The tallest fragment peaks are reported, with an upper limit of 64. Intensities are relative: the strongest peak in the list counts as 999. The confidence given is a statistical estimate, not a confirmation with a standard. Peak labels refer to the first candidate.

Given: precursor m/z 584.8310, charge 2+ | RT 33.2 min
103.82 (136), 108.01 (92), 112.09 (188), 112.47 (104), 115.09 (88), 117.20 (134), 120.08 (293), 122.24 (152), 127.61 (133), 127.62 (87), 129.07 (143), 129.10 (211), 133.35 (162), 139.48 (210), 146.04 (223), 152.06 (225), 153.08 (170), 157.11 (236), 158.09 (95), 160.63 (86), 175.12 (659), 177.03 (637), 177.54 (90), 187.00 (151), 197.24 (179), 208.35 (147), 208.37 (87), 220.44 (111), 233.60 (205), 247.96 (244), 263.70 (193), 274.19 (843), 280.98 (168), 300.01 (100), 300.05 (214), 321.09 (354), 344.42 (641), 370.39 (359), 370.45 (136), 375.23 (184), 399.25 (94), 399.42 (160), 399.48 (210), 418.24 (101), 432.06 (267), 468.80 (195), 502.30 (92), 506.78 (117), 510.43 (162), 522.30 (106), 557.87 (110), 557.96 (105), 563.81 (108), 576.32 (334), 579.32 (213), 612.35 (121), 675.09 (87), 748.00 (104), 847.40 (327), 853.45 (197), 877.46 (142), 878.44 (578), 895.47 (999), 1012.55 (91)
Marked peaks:
112.09: Imm-R-NH3
157.11: y1-H2O
158.09: y1-NH3
175.12: y1
274.19: y2
502.30: y4
506.78: y8²⁺
576.32: parent-NH3²⁺
877.46: b7-H2O
878.44: b7-NH3
895.47: b7
1012.55: y8
ID: RQRPELDVR (confidence 98%)
Mods: none; Monoisotopic mass: 1167.6473 Da; Error: +0.2 ppm; Matched intensity: 31%; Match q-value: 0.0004; Precursor neutral mass: 1167.647 Da

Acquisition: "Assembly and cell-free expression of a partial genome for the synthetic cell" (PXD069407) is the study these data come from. Conditions of this sample: material: cell-free expression reaction (PURE system); time: 16 h at 37 °C; extract: tryptic digest. Digestion enzyme: trypsin. Instrument for these spectra: Q Exactive.